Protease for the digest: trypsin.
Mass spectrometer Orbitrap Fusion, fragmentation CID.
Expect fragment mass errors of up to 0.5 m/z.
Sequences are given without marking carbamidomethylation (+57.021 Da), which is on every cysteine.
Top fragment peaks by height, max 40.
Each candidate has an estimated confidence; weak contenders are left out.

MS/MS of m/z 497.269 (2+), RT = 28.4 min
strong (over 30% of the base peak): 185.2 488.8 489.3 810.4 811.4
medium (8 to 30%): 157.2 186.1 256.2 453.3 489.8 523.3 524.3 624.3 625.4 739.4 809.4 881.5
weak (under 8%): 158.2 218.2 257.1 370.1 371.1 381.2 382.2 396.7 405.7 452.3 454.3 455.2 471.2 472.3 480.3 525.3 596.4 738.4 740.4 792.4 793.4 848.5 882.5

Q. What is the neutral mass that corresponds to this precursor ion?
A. 992.523 Da, obtained as 2 × (m/z − 1.00728).

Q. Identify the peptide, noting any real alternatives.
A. LAANTAAYAK
Probability correct: 99%

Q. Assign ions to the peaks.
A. a2+ at 157.2, b2+ at 185.2, y2+ at 218.2, b3+ at 256.2, b4+ at 370.1, y3+ at 381.2, y4+ at 452.3, b5-H2O+ at 453.3, b5+ at 471.2, y5+ at 523.3, b6-H2O+ at 524.3, b7-NH3+ at 596.4, y6+ at 624.3, y7+ at 738.4, y8-NH3+ at 792.4, y8+ at 809.4

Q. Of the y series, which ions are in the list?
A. y2, y3, y4, y5, y6, y7 and y8.